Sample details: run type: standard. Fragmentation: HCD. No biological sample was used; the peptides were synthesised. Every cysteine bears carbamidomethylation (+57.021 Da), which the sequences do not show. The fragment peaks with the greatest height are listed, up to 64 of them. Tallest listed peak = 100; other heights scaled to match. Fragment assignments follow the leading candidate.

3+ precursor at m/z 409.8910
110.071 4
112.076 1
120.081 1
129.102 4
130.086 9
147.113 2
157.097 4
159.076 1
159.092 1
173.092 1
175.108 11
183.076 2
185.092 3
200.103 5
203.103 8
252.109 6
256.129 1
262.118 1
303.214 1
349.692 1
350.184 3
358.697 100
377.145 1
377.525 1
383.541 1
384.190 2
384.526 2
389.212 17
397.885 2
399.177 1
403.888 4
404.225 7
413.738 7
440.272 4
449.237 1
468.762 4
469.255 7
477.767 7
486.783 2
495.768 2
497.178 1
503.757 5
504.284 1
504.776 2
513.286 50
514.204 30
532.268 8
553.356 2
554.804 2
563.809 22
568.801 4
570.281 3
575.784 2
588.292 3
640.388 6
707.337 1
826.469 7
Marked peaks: y8(2+) (513.286), y9(2+) (563.809), a2 (175.108), y1-17 (130.086), b2 (203.103), y6 (826.469), y6(2+) (413.738), y7-17(2+) (469.255), y7(2+) (477.767), y5 (640.388), AQ internal (200.103), imm(H) (110.071), y3 (440.272), y1-18 (129.102), y7-18(2+) (468.762), precursor-18(3+) (403.888), b2-18 (185.092), y9-18(2+) (554.804), y4 (553.356), y1 (147.113), y8-17(2+) (504.776), b4-18 (384.190), y2 (303.214), imm(W) (159.092), TA internal (173.092), b3-18 (256.129), y8-18(2+) (504.284)
Match: TTAQWSLHRK, 0.99
Modifications: none | Theoretical neutral mass: 1226.6520 Da | Matched intensity: 45% | Neutral mass: 1226.651 Da